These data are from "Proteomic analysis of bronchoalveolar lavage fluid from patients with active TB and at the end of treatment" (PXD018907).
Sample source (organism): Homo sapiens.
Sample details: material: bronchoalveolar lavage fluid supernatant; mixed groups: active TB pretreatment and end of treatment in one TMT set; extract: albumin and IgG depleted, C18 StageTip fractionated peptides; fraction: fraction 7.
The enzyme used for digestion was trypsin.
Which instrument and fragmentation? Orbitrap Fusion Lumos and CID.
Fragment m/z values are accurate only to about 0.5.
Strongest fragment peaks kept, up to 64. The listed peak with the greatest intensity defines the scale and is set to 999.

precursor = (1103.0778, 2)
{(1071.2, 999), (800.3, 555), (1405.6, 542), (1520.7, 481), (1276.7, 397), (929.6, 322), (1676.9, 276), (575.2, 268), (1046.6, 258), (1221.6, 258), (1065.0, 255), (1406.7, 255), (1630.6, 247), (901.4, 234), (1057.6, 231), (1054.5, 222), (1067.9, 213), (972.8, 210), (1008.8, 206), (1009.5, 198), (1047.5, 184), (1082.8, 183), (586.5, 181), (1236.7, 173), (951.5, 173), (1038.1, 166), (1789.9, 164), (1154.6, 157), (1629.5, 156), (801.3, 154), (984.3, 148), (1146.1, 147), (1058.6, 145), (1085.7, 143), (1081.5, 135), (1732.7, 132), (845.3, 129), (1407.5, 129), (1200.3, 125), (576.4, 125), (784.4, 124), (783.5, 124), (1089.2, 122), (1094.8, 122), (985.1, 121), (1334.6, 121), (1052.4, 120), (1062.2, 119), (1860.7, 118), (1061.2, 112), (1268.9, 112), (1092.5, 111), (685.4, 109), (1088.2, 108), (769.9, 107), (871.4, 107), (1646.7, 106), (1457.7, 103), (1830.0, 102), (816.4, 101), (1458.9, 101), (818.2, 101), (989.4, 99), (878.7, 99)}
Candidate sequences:
1. [+229.1629]-WLGVDALGLNIYEQNDR (confident, 99%)
Modifications: a TMT 6/10/11-plex tag on the N-terminus
Elemental formula: C96[13C]4H154N25[15N]O30
Matched intensity: 28%
Cleavages seen: 9 of 16
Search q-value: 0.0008
Protein: Moesin (MSN, P26038)
Residues: 217-233
Measured neutral mass: 2204.141 Da
Residues whose order the peaks leave open: G8-L9, I11-R17
Peak identities: 586.5 -> b3, 685.4 -> b4, 800.3 -> b5, 801.3 -> b5 isotope, 871.4 -> b6, 1154.6 -> b9, 1221.6 -> y10, 1268.9 -> b10, 1334.6 -> y11, 1405.6 -> y12, 1406.7 -> y12 isotope, 1520.7 -> y13, 1676.9 -> y15, 1789.9 -> y16